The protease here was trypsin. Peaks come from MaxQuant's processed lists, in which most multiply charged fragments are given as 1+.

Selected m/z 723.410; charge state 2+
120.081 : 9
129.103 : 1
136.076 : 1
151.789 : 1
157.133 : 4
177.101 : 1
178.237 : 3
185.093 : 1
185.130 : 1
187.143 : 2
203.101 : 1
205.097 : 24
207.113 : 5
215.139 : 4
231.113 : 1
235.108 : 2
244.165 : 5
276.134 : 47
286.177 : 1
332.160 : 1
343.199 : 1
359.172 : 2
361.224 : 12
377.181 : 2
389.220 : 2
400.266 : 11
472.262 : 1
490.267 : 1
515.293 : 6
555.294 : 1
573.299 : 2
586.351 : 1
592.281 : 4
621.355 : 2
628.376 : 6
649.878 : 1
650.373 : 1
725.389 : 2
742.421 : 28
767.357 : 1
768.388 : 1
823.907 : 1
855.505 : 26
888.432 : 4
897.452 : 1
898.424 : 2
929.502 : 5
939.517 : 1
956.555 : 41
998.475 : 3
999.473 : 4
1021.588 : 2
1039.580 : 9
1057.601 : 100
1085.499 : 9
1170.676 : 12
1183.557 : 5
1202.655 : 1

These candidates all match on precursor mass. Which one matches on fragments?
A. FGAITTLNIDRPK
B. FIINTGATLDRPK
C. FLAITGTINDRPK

Result: A, FGAITTLNIDRPK. The b and y ions that match come to 15 for A, 6 for B and 6 for C.

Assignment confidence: near certain
Peak assignments: 1057.601 -> y9 | 276.134 -> b3 | 956.555 -> y8 | 742.421 -> y6 | 855.505 -> y7 | 205.097 -> b2 | 1170.676 -> y10 | 361.224 -> a4 | 400.266 -> y3 | 120.081 -> immonium F | 1039.580 -> y9-H2O | 628.376 -> y5 | 515.293 -> y4 | 244.165 -> y2 | 157.133 -> internal-AI-CO | 215.139 -> internal-IT | 389.220 -> b4 | 725.389 -> y6-NH3 | 573.299 -> b6-H2O | 187.143 -> internal-IT-CO | 939.517 -> y8-NH3 | 129.103 -> y1-H2O | 472.262 -> b5-H2O | 490.267 -> b5 | 203.101 -> internal-TT | 1202.655 -> b11 | 343.199 -> internal-GAIT | 286.177 -> internal-AIT | 185.093 -> internal-TT-H2O | 649.878 -> y12²⁺ | 177.101 -> a2 | 185.130 -> internal-AI